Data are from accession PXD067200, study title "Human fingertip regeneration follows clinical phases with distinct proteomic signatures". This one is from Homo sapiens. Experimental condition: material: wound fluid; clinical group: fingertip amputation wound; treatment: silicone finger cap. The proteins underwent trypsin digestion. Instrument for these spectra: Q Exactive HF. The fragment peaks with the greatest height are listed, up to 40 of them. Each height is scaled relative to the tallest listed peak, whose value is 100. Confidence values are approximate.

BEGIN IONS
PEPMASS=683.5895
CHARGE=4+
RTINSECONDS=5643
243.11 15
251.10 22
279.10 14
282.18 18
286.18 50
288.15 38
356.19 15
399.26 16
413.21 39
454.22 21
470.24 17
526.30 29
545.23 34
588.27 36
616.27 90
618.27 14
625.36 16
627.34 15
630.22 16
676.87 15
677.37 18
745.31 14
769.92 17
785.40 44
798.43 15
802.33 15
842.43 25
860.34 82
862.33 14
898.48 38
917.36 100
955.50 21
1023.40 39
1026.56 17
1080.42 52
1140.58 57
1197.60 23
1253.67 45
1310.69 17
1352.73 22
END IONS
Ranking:
1. RMPC(+57.02)AED(+57.02)YLSVVLNQLC(+57.02)VLHEK (prob. 0.45)
2. RMPC(+57.02)AE(+57.02)DYLSVVLNQLC(+57.02)VLHEK (prob. 0.25)
Localization is not certain.
Peak identities for the first candidate:
- y3, 413.21
- y4, 526.30
- y5, 625.36
- y6, 785.40
- y7, 898.48
- y9, 1140.58
- y10, 1253.67
- y10(2+), 627.34
- y11, 1352.73
- y11(2+), 676.87
- y13(2+), 769.92
- b2, 288.15
- b4, 545.23
- b5, 616.27
- b6, 745.31
- b7, 917.36
- b8, 1080.42
- a5, 588.27
- NQ internal, 243.11
- SVV internal, 286.18
- LNQ internal, 356.19
- LSVV internal, 399.26
- PC(+57.02)AED(+57.02) internal, 630.22
- y11(2+) isotope, 677.37